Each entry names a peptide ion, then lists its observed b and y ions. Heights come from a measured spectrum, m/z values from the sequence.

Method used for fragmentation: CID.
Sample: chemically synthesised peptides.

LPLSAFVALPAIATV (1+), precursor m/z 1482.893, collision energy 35
482.297 10 b5
571.345 190 y6
629.366 20 b6
684.429 180 y7
728.434 60 b7
755.466 50 y8
799.471 699 b8
854.535 50 y9
912.555 999 b9
1001.603 10 y10
1009.608 80 b10
1080.645 410 b11
1159.672 20 y12
1193.729 739 b12
1264.766 470 b13
1272.756 20 y13
1365.814 519 b14
1369.809 20 y14

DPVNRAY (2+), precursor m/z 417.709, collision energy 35
182.081 491 y1
213.087 175 b2
253.118 88 y2
291.653 53 b5^2
312.155 596 b3
327.172 263 b6^2
360.195 473 y6^2
409.219 596 y3
426.198 35 b4
523.262 999 y4
582.299 88 b5
622.331 473 y5
653.337 473 b6

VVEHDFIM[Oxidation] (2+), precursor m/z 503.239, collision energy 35
166.053 434 y1
199.144 33 b2
279.137 250 y2
420.716 163 b7^2
426.206 22 y3
453.705 43 y7^2
465.246 33 b4
541.233 22 y4
580.273 22 b5
727.341 261 b6
807.334 87 y6
840.425 999 b7

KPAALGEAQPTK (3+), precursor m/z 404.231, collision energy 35
147.113 49 y1
173.110 49 y3^2
184.618 12 b4^2
226.155 37 b2
237.140 25 y4^2
241.160 111 b5^2
248.160 12 y2
269.671 247 b6^2
272.658 148 y5^2
297.192 49 b3
334.192 999 b7^2
337.179 148 y6^2
345.213 641 y3
365.690 752 y7^2
368.229 542 b4
369.711 592 b8^2
422.232 62 y8^2
433.740 801 b9^2
457.751 37 y9^2
473.272 333 y4
481.313 938 b5
482.267 370 b10^2
493.269 25 y10^2
532.790 123 b11^2
538.335 358 b6
541.796 74 y11^2
544.309 863 y5
667.377 296 b7
673.352 160 y6
730.373 185 y7
738.414 123 b8
866.473 37 b9

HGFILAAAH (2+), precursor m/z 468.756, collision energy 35
156.077 340 y1
195.088 210 b2
227.114 110 y2
298.151 70 y3
320.184 10 b6^2
342.156 190 b3
355.703 20 b7^2
369.188 110 y4
371.716 20 y7^2
391.221 20 b8^2
455.240 140 b4
482.272 160 y5
568.324 100 b5
595.356 270 y6
639.361 140 b6
710.398 230 b7
742.425 380 y7
781.436 999 b8
799.446 390 y8

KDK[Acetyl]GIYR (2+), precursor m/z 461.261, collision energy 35
175.119 100 y1
244.129 70 b2
338.182 140 y2
339.700 50 y5^2
397.214 70 y6^2
414.235 80 b3
451.266 120 y3
508.288 330 y4
584.340 90 b5
678.393 529 y5
747.404 90 b6
793.420 999 y6

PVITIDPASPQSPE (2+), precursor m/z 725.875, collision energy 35
245.113 240 y2
310.213 60 b3
332.145 70 y3
411.260 40 b4
460.204 20 y4
524.344 250 b5
557.257 849 y5
639.371 529 b6
644.289 420 y6
715.326 40 y7
736.424 20 b7
807.461 380 b8
812.378 509 y8
894.493 999 b9
927.405 440 y9
991.546 20 b10
1040.490 30 y10
1119.604 130 b11
1141.537 110 y11
1206.636 619 b12
1303.689 30 b13

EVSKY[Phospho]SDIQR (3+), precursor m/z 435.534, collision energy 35
152.092 10 y2^2
175.119 370 y1
208.634 280 y3^2
229.118 40 b2
266.148 90 y4^2
303.178 999 y2
309.664 150 y5^2
387.657 70 b6^2
416.262 979 y3
444.245 10 b4
445.171 20 b7^2
495.226 180 y7^2
501.713 20 b8^2
531.289 559 y4
538.742 669 y8^2
588.276 10 y9^2
618.321 50 y5

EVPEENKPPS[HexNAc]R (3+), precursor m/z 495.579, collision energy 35
229.118 62 b2
330.172 31 y4^2
413.701 31 b7^2
451.241 62 y6^2
515.762 31 y7^2
580.283 31 y8^2
628.810 999 y9^2

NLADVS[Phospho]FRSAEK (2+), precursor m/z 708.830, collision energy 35
228.134 210 b2
276.155 20 y2
299.171 140 b3
347.193 40 y3
369.201 30 y6^2
414.198 220 b4
434.225 90 y4
452.700 40 y7^2
502.234 40 y8^2
513.267 70 b5
535.737 40 b9^2
559.748 50 y9^2
571.255 60 b10^2
590.326 70 y5
595.266 380 y10^2
635.777 60 b11^2
651.808 999 y11^2
680.265 509 b6
737.394 220 y6
904.392 390 y7
983.435 90 b8
1003.461 220 y8
1070.467 30 b9
1118.488 190 y9
1141.504 10 b10
1189.525 90 y10
1270.546 90 b11